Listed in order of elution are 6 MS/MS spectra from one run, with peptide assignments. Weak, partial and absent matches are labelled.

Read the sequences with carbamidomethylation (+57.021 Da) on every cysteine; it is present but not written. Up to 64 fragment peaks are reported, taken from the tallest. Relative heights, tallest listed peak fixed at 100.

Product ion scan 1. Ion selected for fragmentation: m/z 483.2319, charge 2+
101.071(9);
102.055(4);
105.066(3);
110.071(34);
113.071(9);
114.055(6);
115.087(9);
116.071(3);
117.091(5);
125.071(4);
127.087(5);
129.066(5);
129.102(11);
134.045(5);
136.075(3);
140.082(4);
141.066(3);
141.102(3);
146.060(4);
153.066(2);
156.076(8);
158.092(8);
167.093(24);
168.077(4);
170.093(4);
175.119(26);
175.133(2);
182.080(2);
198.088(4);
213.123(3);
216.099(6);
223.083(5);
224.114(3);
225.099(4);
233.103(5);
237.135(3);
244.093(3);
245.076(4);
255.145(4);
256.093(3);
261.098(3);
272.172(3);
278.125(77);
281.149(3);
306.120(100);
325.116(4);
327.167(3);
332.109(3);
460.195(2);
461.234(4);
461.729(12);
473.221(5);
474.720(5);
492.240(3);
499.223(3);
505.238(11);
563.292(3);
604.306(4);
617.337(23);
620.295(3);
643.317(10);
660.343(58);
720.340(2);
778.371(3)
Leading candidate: unassigned
Measured neutral mass: 964.449 Da

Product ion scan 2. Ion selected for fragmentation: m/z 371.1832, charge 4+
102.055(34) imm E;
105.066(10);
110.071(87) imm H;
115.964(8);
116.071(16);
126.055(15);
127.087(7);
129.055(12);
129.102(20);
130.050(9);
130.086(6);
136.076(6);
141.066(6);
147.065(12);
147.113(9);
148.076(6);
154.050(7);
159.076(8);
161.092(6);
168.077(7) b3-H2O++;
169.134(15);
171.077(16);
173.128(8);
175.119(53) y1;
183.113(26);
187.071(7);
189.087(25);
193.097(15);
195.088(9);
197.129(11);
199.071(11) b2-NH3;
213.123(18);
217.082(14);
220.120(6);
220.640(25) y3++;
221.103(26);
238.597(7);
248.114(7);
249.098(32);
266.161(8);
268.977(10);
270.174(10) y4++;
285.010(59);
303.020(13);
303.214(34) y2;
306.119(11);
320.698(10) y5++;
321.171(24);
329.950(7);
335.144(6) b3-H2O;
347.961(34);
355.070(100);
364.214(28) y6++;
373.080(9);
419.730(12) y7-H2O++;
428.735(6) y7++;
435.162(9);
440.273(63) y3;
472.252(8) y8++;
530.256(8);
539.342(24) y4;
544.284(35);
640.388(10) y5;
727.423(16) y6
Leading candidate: SQHGESESTVHKR
Probability correct: 99%
Other contenders: none
Mods: none; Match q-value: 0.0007; Protein match: Filaggrin-2 (FLG2, Q5D862); Residues: 1906-1918; Measured neutral mass: 1480.704 Da

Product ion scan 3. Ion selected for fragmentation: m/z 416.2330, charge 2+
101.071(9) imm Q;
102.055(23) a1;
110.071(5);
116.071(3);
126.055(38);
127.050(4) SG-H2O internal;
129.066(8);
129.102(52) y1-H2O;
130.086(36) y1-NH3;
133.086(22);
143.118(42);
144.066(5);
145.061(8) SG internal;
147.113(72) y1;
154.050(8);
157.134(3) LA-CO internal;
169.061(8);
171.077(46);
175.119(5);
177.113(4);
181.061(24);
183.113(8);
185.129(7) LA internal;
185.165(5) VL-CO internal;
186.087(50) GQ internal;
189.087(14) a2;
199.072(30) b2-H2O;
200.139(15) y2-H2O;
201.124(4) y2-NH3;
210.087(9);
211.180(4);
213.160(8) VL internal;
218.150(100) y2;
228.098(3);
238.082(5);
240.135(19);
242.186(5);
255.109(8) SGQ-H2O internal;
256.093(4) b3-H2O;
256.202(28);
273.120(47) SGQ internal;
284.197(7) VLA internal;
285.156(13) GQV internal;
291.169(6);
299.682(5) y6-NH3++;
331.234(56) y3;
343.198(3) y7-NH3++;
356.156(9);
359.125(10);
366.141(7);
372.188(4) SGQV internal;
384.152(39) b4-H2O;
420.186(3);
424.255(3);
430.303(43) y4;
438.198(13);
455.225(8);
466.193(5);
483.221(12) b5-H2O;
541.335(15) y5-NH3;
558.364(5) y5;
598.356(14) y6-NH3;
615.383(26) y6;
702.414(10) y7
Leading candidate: ESGQVLAK
Probability correct: 99%
Other contenders: none
Mods: none; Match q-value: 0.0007; Protein match: Protein-glutamine gamma-glutamyltransferase K (TGM1, P22735); Residues: 675-682; Measured neutral mass: 830.451 Da

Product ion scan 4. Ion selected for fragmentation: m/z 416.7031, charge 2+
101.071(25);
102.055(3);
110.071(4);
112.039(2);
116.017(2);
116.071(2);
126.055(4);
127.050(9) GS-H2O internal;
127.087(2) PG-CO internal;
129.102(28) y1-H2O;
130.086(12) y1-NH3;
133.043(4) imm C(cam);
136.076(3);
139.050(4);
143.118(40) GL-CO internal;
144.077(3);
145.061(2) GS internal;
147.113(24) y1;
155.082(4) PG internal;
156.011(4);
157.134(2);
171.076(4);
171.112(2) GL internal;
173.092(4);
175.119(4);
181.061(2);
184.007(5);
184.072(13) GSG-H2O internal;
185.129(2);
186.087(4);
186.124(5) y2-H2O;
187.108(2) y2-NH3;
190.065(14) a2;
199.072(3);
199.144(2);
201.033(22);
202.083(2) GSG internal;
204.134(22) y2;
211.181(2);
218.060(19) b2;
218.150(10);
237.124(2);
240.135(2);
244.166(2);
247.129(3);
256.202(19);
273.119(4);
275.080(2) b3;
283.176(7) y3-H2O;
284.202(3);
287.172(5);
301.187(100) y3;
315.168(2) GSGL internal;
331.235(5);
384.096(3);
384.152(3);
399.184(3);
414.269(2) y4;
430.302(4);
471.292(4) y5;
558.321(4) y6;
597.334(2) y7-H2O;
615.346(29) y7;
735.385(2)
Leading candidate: GCGSGLPGK
Probability correct: 99%
Other contenders: none
Mods: only the fixed ones; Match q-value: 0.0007; Protein match: Ly6/PLAUR domain-containing protein 3 (LYPD3, O95274); Residues: 81-89; Measured neutral mass: 831.392 Da

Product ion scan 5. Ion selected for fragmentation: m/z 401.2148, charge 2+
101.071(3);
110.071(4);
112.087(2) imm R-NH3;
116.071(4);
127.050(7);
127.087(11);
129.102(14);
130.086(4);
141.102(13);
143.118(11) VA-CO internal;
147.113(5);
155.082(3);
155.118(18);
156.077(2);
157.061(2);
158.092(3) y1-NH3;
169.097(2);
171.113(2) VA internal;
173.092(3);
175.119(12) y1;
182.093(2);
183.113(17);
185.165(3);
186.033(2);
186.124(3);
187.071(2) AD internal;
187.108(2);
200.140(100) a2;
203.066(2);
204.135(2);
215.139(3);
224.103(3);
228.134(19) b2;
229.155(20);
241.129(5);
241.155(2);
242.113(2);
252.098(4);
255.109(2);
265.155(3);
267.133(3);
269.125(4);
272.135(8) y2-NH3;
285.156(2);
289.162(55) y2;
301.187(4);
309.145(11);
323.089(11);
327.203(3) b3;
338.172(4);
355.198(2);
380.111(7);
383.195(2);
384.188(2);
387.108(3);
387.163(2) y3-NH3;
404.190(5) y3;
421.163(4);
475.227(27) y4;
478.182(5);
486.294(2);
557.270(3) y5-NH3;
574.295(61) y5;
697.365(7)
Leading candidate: NIVADNR
Probability correct: 98%
Other contenders: none
Mods: none; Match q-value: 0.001; Protein match: N-fatty-acyl-amino acid synthase/hydrolase PM20D1 (PM20D1, Q6GTS8); Residues: 379-385; Measured neutral mass: 800.415 Da

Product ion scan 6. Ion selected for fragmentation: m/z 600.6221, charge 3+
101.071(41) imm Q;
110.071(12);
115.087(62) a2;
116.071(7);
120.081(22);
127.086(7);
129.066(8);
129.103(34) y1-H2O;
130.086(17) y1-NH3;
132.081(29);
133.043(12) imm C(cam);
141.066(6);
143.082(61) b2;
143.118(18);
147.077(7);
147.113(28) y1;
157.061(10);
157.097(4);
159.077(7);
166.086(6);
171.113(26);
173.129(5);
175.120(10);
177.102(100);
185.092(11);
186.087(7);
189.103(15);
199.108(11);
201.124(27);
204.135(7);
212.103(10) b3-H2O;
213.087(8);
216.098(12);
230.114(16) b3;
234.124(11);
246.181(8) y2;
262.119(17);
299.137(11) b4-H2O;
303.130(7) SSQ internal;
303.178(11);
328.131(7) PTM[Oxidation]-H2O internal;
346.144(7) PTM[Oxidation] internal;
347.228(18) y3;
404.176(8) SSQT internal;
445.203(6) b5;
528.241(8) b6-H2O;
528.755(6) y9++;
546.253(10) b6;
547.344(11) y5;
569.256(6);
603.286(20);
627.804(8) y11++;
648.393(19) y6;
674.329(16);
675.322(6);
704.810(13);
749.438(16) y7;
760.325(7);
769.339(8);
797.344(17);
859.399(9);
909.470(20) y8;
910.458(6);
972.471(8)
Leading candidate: AASSQTPTM[Oxidation]CTTTVTVK
Probability correct: 99%
Other contenders: none
Mods: oxidation on M9; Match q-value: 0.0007; Protein match: Desmocollin-1 (DSC1, Q08554); Residues: 445-461; Measured neutral mass: 1798.844 Da

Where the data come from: The sample is from Homo sapiens. Experimental condition: material: skin stratum corneum (tape strip); clinical group: normal skin. Protease used: trypsin. MS instrument: Q Exactive | fragmentation: HCD.